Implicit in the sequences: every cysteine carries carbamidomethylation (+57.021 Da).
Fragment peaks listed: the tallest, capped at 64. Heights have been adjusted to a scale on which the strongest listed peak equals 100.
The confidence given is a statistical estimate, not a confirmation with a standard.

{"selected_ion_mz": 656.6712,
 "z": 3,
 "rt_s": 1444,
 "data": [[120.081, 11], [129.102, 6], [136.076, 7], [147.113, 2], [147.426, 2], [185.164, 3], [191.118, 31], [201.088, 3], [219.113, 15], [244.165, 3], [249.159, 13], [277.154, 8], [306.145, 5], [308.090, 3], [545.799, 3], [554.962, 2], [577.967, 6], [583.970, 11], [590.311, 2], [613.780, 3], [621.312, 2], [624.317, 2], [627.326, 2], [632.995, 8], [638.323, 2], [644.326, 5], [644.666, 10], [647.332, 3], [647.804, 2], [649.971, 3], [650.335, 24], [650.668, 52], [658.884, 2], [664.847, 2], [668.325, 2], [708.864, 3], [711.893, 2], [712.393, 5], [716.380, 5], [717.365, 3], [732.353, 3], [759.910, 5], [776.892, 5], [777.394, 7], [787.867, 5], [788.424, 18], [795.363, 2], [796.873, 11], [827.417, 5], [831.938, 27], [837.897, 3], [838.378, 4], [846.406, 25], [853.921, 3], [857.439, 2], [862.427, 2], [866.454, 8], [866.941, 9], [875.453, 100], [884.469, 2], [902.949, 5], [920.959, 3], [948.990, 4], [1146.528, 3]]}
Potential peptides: {"AFSSGSDLIRHQGIHTNK": 0.99}
PTMs: none | Calculated monoisotopic mass: 1966.9973 Da | Error: -2.8 ppm | Intensity explained: 64% | Backbone bonds with an ion: 9 of 17 | Neutral mass: 1966.992 Da
Ions assigned: 120.081 [Imm-F], 129.102 [y1-H2O], 147.113 [y1], 191.118 [a2], 219.113 [b2], 306.145 [b3], 545.799 [y9^2], 554.962 [y15^3], 583.970 [y16^3], 632.995 [y17^3], 650.335 [b12^2], 650.668 [precursor-H2O^3], 658.884 [y11^2], 759.910 [y13^2], 788.424 [y14^2], 831.938 [y15^2], 866.454 [y16-H2O^2], 866.941 [y16-NH3^2], 875.453 [y16^2], 902.949 [b17-NH3^2], 948.990 [y17^2]

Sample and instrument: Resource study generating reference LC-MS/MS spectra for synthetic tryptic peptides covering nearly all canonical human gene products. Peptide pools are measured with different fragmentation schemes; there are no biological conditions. Sample conditions: run type: standard. The fragmentation method was HCD. These are synthetic peptides, not a digest.